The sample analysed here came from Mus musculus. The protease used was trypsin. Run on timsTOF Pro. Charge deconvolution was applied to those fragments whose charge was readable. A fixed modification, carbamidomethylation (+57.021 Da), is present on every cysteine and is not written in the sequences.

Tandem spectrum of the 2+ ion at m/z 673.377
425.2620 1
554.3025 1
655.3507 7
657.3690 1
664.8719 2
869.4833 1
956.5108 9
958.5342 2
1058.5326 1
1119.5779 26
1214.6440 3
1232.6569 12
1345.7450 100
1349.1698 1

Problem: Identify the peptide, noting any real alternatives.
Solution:
1. ILYSK(+86.04)TEHLR | 90%

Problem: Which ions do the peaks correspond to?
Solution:
* 425.2620 = y3
* 554.3025 = y4
* 655.3507 = y5
* 869.4833 = y6
* 956.5108 = y7
* 1119.5779 = y8
* 1232.6569 = y9
* 1058.5326 = b8
* 1214.6440 = y9-H2O
* 664.8719 = prec-NH3(2+)
* 1345.7450 = prec